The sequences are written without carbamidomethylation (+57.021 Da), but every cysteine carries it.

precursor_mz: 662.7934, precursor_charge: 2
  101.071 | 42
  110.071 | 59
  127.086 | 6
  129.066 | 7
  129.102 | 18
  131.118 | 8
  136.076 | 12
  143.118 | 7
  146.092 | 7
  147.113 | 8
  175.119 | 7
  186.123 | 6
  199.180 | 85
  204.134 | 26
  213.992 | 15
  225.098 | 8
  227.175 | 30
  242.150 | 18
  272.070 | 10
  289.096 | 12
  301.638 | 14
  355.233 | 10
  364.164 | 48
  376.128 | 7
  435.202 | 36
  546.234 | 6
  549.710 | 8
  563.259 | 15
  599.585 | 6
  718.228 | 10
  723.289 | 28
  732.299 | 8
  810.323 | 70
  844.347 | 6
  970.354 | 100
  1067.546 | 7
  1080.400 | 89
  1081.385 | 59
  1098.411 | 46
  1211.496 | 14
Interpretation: ILQCSCQACGK
How sure: 0.99
Modifications: only the fixed ones; Molecular formula: C51H89N17O18S3; Calculated monoisotopic mass: 1323.5734 Da; Precursor mass error: -0.8 ppm; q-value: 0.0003; Precursor neutral mass: 1323.572 Da; Order taken from the database: none
Matched peaks:
  101.071 | 42 [imm. Q]
  110.071 | 59 [n/a]
  127.086 | 6 [n/a]
  129.066 | 7 [n/a]
  129.102 | 18 [y1-H2O]
  131.118 | 8 [n/a]
  136.076 | 12 [n/a]
  143.118 | 7 [n/a]
  146.092 | 7 [n/a]
  147.113 | 8 [y1]
  175.119 | 7 [n/a]
  186.123 | 6 [y2-H2O]
  199.180 | 85 [a2]
  204.134 | 26 [y2]
  213.992 | 15 [n/a]
  225.098 | 8 [n/a]
  227.175 | 30 [b2]
  242.150 | 18 [internal-LQ]
  272.070 | 10 [n/a]
  289.096 | 12 [internal-QC]
  301.638 | 14 [n/a]
  355.233 | 10 [b3]
  364.164 | 48 [y3]
  376.128 | 7 [internal-QCS]
  435.202 | 36 [y4]
  546.234 | 6 [y5-NH3]
  549.710 | 8 [y9^2+]
  563.259 | 15 [y5]
  599.585 | 6 [n/a]
  718.228 | 10 [n/a]
  723.289 | 28 [y6]
  732.299 | 8 [n/a]
  810.323 | 70 [y7]
  844.347 | 6 [n/a]
  970.354 | 100 [y8]
  1067.546 | 7 [n/a]
  1080.400 | 89 [y9-H2O]
  1081.385 | 59 [y9-NH3]
  1098.411 | 46 [y9]
  1211.496 | 14 [y10]

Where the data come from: Organism: Xenopus laevis. Recorded for this sample: material: calvaria bone (frontoparietal); time: stage NF60 (metamorphic tadpole). The digestion used trypsin. MS/MS acquired on Q Exactive HF-X. Where isotope peaks gave a fragment's charge, it was converted to its singly charged m/z.